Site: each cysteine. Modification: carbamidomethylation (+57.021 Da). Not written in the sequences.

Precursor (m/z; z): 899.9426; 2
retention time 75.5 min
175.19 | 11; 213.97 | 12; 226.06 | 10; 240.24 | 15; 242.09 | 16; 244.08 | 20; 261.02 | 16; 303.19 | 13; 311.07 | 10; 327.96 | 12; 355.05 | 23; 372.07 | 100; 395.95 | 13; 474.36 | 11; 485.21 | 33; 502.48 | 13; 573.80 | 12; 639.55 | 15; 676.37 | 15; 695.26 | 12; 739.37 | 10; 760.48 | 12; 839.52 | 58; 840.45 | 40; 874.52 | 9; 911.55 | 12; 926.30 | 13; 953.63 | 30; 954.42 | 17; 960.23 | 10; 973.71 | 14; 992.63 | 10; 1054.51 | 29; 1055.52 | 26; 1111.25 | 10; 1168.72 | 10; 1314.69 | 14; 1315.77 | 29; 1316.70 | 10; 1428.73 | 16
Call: NEQIFLTNPYFEQR 99%
Modified residues: none
Precursor mass error: +1.1 ppm
Explained intensity: 46%
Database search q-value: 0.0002
Neutral mass: 1797.871 Da
Residues whose order the peaks leave open: N1-E2, F5-L6, T7-N8, P9-E12
Interpreted peaks:
175.19 | 11 y(1); 213.97 | 12 ?; 226.06 | 10 b(2)-H2O; 240.24 | 15 ?; 242.09 | 16 ?; 244.08 | 20 b(2); 261.02 | 16 ?; 303.19 | 13 y(2); 311.07 | 10 ?; 327.96 | 12 ?; 355.05 | 23 b(3)-NH3; 372.07 | 100 b(3); 395.95 | 13 ?; 474.36 | 11 ?; 485.21 | 33 b(4); 502.48 | 13 ?; 573.80 | 12 ?; 639.55 | 15 ?; 676.37 | 15 ?; 695.26 | 12 ?; 739.37 | 10 ?; 760.48 | 12 ?; 839.52 | 58 y(6); 840.45 | 40 y(6) M+1; 874.52 | 9 ?; 911.55 | 12 ?; 926.30 | 13 ?; 953.63 | 30 ?; 954.42 | 17 ?; 960.23 | 10 ?; 973.71 | 14 ?; 992.63 | 10 ?; 1054.51 | 29 y(8); 1055.52 | 26 ?; 1111.25 | 10 ?; 1168.72 | 10 ?; 1314.69 | 14 y(10); 1315.77 | 29 ?; 1316.70 | 10 ?; 1428.73 | 16 ?

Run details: Sample source (organism): Methylorubrum extorquens PA1. Conditions of this sample: strain: PA1; material: bacterial cells. The protease used was trypsin. Setup: Orbitrap Fusion, HCD. Fragments were measured at unit resolution, so match them within 0.5 m/z.